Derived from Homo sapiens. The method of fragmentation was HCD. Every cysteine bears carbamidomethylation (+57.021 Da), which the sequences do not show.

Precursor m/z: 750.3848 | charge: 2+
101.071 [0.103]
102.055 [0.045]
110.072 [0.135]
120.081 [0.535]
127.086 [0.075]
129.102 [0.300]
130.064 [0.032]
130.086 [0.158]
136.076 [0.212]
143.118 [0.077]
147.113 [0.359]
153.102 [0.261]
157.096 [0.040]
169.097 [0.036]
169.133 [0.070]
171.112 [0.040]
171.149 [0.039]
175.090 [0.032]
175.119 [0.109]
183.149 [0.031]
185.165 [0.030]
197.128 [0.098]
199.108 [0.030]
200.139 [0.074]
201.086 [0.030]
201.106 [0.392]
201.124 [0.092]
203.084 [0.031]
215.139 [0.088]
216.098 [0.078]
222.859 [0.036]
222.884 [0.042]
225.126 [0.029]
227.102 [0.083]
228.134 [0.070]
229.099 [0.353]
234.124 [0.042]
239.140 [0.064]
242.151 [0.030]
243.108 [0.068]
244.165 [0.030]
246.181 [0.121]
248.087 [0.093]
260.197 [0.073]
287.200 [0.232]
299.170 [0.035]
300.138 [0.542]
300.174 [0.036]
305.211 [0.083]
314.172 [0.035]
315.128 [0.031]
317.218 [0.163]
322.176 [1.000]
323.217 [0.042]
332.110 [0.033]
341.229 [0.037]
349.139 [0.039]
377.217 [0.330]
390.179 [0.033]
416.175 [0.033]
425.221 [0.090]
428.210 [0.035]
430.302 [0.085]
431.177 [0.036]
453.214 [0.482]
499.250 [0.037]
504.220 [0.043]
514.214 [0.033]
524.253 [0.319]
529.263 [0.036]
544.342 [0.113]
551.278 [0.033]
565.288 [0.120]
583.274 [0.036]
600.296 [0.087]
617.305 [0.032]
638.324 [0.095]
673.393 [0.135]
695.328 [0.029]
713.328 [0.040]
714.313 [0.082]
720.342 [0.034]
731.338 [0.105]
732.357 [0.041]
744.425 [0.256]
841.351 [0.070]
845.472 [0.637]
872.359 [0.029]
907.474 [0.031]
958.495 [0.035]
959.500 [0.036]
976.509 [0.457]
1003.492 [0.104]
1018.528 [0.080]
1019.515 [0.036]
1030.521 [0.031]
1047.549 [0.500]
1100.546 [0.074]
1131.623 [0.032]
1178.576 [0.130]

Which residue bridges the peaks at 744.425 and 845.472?
A gap of 101.047 fits threonine (T), residue mass 101.048.

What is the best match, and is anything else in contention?
[Gln->pyro-Glu]-QLPMAMTAENLAVK
Match confidence: confident
Next best: none found

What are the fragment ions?
- y1, 147.11
- y2, 246.18
- y3, 317.22
- y4, 430.30
- y5, 544.34
- y6, 673.39
- y7, 744.43
- y8, 845.47
- y9, 976.51
- y10, 1047.55
- y12++, 638.32
- b2, 225.13
- b3, 322.18
- b4, 453.21
- b5, 524.25
- y1-H2O, 129.10
- y1-NH3, 130.09
- y9-H2O, 958.50
- y10-NH3, 1030.52
- a2, 197.13
- a4, 425.22
- internal AV-CO, 143.12
- internal AV, 171.11
- internal MA-CO, 175.09
- internal NL-CO, 200.14
- internal AE, 201.09
- internal PM-CO, 201.11
- internal MA, 203.08
- internal NL, 228.13
- internal PM, 229.10
- internal NLA, 299.17
- internal PMA, 300.14
- internal AEN, 315.13
- internal TAEN, 416.18
- internal AENL, 428.21
- internal PMAM, 431.18
- immonium Q, 101.07
- immonium E, 102.06
- y9-H2O isotope, 959.50

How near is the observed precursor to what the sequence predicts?
Calc. m/z 750.3835, error +1.8 ppm.

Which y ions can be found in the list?
y1, y2, y3, y4, y5, y6, y7, y8, y9, y10 and y12.